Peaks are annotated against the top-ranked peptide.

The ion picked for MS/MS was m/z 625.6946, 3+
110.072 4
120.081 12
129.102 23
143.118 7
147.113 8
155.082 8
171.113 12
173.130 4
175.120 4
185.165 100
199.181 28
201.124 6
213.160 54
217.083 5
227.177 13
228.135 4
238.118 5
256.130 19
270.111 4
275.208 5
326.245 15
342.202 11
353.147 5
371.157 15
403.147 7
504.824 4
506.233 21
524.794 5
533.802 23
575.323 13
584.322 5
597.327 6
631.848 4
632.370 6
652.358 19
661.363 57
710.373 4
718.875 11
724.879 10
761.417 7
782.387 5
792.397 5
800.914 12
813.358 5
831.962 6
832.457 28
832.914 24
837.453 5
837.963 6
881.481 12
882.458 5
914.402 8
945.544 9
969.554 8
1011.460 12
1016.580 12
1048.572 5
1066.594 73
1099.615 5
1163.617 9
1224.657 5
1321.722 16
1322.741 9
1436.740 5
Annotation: 147.113 (y1 +K), 275.208 (y2 +K), 1066.594 (y9), 533.802 (y9(2+)), 584.322 (y10(2+) +T), 1224.657 (y11 +G), 1321.722 (y12 +P), 661.363 (y12(2+)), 1436.740 (y13 +D), 718.875 (y13(2+)), 831.962 (y15(2+) +LI), 213.160 (b2 +VI), 326.245 (b3 +L), 129.102 (y1-H2O), 524.794 (y9-H2O(2+)), 575.323 (y10-H2O(2+)), 652.358 (y12-H2O(2+)), 945.544 (b10-H2O), 185.165 (a2), 155.082 (internal PG), 199.181 (internal IL-CO), 227.177 (internal IL), 238.118 (internal PGT-H2O), 256.130 (internal PGT), 270.111 (internal DPG), 342.202 (internal LID), 371.157 (internal DPGT), 120.081 (imm. F)
Sequence: VILIDPGTPGTFEFLKK
Confidence: high, 99%
PTMs: none; Elemental formula: C90H143N19O24; Monoisotopic mass: 1874.0553 Da; Intensity explained: 66%; Cleavages seen: 9 of 16; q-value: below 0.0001; From protein: Metallo-beta-lactamase domain-containing protein (MMP0118, Q6M100); Protein positions: 22-38; Measured neutral mass: 1874.062 Da
Likely co-fragmented peptide: IVTDADVM[+15.9949]AIAEDITKR, 3+, precursor 626.33. Ions: 175.120 (y1), 632.370 (y5), 761.417 (y6), 832.457 (y7), 1016.580 (y9), 1163.617 (y10)

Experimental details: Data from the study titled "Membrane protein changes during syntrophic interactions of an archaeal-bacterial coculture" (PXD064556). Species in the dataset: Nitratidesulfovibrio vulgaris str. Hildenborough and Methanococcus maripaludis S2. The proteins underwent trypsin digestion. Instrument: Orbitrap Exploris 480, HCD.